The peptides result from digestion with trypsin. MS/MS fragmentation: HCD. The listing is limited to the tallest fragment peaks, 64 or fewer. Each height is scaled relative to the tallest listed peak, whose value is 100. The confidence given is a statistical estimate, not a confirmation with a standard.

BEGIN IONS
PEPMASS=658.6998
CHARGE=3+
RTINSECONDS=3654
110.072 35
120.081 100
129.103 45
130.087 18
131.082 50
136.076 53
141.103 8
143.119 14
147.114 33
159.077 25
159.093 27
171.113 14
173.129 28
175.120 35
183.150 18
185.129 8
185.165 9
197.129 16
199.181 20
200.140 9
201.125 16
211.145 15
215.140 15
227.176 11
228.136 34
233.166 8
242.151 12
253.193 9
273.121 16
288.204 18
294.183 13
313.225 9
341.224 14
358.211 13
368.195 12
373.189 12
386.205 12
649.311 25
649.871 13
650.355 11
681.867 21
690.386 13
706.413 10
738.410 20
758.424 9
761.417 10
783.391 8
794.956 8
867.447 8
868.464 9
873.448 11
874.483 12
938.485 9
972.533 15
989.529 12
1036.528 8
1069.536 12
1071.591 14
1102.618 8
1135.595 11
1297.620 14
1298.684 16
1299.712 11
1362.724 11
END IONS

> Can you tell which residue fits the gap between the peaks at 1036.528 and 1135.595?
Gap: 99.067 | Match: valine (V) | Residue mass: 99.068

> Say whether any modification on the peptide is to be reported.
The answer is yes: oxidation on M13.

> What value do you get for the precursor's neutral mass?
1973.078 Da [(m/z − 1.00728) × 3].

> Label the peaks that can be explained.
{"y1 +K": 147.114, "y2 +F": 294.183, "y8": 1036.528, "y9 +V": 1135.595, "y12 +GAV": 1362.724, "y12++": 681.867, "y13++ +I": 738.410, "y14++ +L": 794.956, "b2 +SA": 159.077, "b4 +GG": 273.121, "b5 +L": 386.205, "y1-H2O": 129.103, "y1-NH3": 130.087, "y6-NH3": 758.424, "y8-CH4SO": 972.533, "y12-CH4SO++": 649.871, "y13-CH4SO++": 706.413, "b5-H2O": 368.195, "a2": 131.082, "a5": 358.211, "int. GGL": 228.136, "int. IGA": 242.151, "immonium F": 120.081}

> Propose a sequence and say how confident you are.
1. SAGGLLIGAVVNM(ox)RPDLFK	99%
Probable second peptide in the scan: ENYTVMHLDLASLESVR, charge 3, m/z 659.66; its peaks: y1 175.120, y6 690.386, y7 761.417, y9 989.529, y10 1102.618